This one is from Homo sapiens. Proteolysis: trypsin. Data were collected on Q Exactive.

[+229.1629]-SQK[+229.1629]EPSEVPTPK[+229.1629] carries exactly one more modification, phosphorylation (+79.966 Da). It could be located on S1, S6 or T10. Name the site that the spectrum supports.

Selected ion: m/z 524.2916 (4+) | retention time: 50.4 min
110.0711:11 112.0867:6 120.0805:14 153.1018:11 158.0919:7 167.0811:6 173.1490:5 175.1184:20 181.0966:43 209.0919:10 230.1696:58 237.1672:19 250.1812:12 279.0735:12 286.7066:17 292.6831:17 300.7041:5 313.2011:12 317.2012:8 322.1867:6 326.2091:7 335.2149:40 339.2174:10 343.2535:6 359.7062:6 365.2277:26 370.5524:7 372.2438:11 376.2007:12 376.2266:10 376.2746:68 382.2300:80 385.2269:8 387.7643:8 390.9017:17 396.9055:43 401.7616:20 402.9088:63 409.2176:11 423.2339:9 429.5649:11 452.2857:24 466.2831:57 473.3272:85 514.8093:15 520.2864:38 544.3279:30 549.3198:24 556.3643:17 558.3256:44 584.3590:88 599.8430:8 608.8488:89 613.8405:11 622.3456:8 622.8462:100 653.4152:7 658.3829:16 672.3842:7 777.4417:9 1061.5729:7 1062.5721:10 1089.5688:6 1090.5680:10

T10 fits y4²⁺ at 376.2007, b6²⁺ at 558.3256 and b7²⁺ at 622.8462; the alternative, S6, fails to. Checked against b4²⁺ at 466.2831, b6²⁺ at 558.3256 and b7²⁺ at 622.8462: T10 fits, no fit for S1. With the modification at T10, the peptide reads [+229.1629]-SQK[+229.1629]EPSEVPT[+79.9663]PK[+229.1629].

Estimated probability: 99%
What each peak is: 230.1696 intact tag | 237.1672 y2²⁺ | 317.2012 b1 | 376.2007 y4²⁺ | 376.2746 y1 | 401.7616 b3²⁺ | 466.2831 b4²⁺ | 473.3272 y2 | 514.8093 b5²⁺ | 549.3198 b6-H2O²⁺ | 556.3643 y3-H3PO4 | 558.3256 b6²⁺ | 584.3590 int(K[+229.1629]EP) | 613.8405 b7-H2O²⁺ | 622.8462 b7²⁺ | 653.4152 y4-H3PO4 | 672.3842 b8²⁺